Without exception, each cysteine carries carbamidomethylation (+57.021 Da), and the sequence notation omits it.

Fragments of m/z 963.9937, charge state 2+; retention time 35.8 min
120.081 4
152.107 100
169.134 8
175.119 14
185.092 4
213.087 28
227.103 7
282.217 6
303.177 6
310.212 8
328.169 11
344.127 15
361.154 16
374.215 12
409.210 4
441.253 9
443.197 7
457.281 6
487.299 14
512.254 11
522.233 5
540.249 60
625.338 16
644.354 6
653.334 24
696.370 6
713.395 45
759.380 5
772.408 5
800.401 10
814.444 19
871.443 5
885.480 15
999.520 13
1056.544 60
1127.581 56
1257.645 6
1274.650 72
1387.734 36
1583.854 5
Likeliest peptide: PDMK[Crotonyl]LFAGNATPELAQR
Confidence in the match: 99%
Not ruled out: none close
Matched intensity: 81% | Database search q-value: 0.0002 | Source protein: Ribose-phosphate pyrophosphokinase (prs, P0A719) | Position in protein: 2-18 | Species: Escherichia coli | Residues whose order the peaks leave open: P1-D2, P12-E13
Fragment ions:
m/z 120.081: F immonium
m/z 175.119: y1
m/z 185.092: a2
m/z 213.087: b2
m/z 227.103: internal PE
m/z 282.217: internal K[Crotonyl]L-CO
m/z 303.177: y2
m/z 310.212: internal K[Crotonyl]L
m/z 328.169: internal MK[Crotonyl]
m/z 344.127: b3
m/z 374.215: y3
m/z 441.253: internal MK[Crotonyl]L
m/z 443.197: internal DMK[Crotonyl]
m/z 457.281: internal K[Crotonyl]LF
m/z 487.299: y4
m/z 512.254: a4
m/z 522.233: b4-H2O
m/z 540.249: b4
m/z 625.338: a5
m/z 653.334: b5
m/z 696.370: y6-NH3
m/z 713.395: y6
m/z 772.408: a6
m/z 800.401: b6
m/z 814.444: y7
m/z 871.443: b7
m/z 885.480: y8
m/z 999.520: y9
m/z 1056.544: y10
m/z 1127.581: y11
m/z 1274.650: y12
m/z 1387.734: y13
m/z 1583.854: y14

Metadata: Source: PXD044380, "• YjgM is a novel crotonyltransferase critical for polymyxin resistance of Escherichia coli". The sample was prepared from Escherichia coli. Whole-cell protein digested with trypsin; crotonyl-lysine peptides enriched with anti-crotonyl resin; nanoLC on a 15 cm C18 column with a 40 min gradient; NSI Q Exactive Plus MS/MS. Protease: trypsin. The data were collected using HCD fragmentation.